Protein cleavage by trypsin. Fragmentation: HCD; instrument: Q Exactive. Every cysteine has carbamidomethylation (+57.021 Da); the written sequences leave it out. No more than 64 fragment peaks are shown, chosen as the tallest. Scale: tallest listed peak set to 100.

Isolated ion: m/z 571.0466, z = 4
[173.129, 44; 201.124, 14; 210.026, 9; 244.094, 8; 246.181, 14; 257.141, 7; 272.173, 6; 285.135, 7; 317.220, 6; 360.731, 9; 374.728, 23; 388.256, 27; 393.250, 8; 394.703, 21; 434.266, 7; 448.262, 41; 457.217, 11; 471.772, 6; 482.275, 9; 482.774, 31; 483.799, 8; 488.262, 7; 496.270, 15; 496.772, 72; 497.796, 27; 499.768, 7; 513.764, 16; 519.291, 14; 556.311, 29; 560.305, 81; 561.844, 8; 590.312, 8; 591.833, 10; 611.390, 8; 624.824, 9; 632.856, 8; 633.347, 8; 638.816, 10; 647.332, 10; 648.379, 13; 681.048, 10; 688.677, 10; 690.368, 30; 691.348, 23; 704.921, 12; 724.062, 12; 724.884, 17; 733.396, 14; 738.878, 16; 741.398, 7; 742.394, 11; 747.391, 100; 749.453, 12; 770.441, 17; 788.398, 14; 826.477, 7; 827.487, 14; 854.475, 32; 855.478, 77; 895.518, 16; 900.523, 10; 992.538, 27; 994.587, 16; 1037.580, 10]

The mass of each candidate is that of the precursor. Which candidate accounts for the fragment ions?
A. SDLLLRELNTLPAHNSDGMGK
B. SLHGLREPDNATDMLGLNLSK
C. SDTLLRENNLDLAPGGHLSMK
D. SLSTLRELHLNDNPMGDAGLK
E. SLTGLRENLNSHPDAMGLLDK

It's D: SLSTLRELHLNDNPMGDAGLK. How many b and y ions does each candidate match? 0 for A, 1 for B, 0 for C, 13 for D and 1 for E.

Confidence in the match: 0.99
What each peak is: 747.39 b_13^2, 560.31 y_6, 173.13 a_2, 690.37 b_12^2, 388.26 y_4, 691.35 y_7, 394.70 y_8^2, 738.88 b_13-NH3^2, 788.40 y_8, 519.29 b_9^2, 201.12 b_2, 900.52 b_8, 1037.58 b_9, 632.86 b_11^2, 244.09 GDA internal, 317.22 y_3